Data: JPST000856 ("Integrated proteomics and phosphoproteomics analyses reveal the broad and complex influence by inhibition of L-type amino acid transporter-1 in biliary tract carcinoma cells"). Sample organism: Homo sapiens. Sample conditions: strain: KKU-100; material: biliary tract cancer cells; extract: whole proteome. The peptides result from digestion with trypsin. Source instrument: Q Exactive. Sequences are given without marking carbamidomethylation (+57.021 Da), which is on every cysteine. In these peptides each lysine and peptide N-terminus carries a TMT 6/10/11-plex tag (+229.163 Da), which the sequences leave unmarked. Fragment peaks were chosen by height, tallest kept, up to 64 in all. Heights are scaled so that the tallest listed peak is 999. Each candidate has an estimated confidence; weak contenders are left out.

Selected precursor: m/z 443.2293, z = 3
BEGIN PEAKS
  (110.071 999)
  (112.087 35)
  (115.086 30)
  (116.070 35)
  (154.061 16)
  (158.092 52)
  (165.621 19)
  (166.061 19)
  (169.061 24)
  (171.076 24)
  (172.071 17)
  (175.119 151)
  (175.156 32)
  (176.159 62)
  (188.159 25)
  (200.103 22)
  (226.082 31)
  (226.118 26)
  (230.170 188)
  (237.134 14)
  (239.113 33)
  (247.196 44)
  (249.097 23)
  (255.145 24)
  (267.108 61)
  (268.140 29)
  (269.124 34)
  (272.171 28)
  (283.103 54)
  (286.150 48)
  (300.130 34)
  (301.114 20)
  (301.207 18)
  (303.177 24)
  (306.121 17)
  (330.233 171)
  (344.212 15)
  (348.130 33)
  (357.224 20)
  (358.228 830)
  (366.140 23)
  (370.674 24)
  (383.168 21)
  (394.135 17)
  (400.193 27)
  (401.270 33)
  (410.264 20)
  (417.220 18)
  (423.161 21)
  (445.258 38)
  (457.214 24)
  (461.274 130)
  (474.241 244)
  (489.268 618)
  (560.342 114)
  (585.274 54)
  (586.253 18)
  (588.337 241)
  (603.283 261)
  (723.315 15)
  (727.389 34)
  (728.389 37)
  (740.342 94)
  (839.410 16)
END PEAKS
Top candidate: QMVHEGNQR
Reliability: 99%
Modifications: only the fixed ones
Molecular formula: C51[13C]4H91N18[15N]O17S
Precursor error: -0.4 ppm
Explained intensity: 84%
Backbone bonds with an ion: 8 of 8
Precursor neutral mass: 1326.666 Da
Marked peaks:
BEGIN PEAKS
  (110.071 999) = Imm-H
  (112.087 35) = Imm-R-NH3
  (115.086 30) = unknown
  (116.070 35) = unknown
  (154.061 16) = unknown
  (158.092 52) = y1-NH3
  (165.621 19) = unknown
  (166.061 19) = unknown
  (169.061 24) = unknown
  (171.076 24) = unknown
  (172.071 17) = internal-GN
  (175.119 151) = y1
  (175.156 32) = unknown
  (176.159 62) = unknown
  (188.159 25) = unknown
  (200.103 22) = unknown
  (226.082 31) = unknown
  (226.118 26) = unknown
  (230.170 188) = tag ion
  (237.134 14) = internal-VH
  (239.113 33) = internal-HE-CO
  (247.196 44) = unknown
  (249.097 23) = internal-HE-H2O
  (255.145 24) = unknown
  (267.108 61) = internal-HE
  (268.140 29) = unknown
  (269.124 34) = unknown
  (272.171 28) = unknown
  (283.103 54) = internal-EGN-H2O
  (286.150 48) = y2-NH3
  (300.130 34) = internal-GNQ
  (301.114 20) = internal-EGN
  (301.207 18) = unknown
  (303.177 24) = y2
  (306.121 17) = unknown
  (330.233 171) = a1
  (344.212 15) = unknown
  (348.130 33) = unknown
  (357.224 20) = unknown
  (358.228 830) = b1
  (366.140 23) = unknown
  (370.674 24) = y6++
  (383.168 21) = unknown
  (394.135 17) = unknown
  (400.193 27) = y3-NH3
  (401.270 33) = unknown
  (410.264 20) = unknown
  (417.220 18) = y3
  (423.161 21) = unknown
  (445.258 38) = unknown
  (457.214 24) = y4-NH3
  (461.274 130) = a2
  (474.241 244) = y4
  (489.268 618) = b2
  (560.342 114) = a3
  (585.274 54) = y5-H2O
  (586.253 18) = y5-NH3
  (588.337 241) = b3
  (603.283 261) = y5
  (723.315 15) = y6-NH3
  (727.389 34) = unknown
  (728.389 37) = unknown
  (740.342 94) = y6
  (839.410 16) = y7
END PEAKS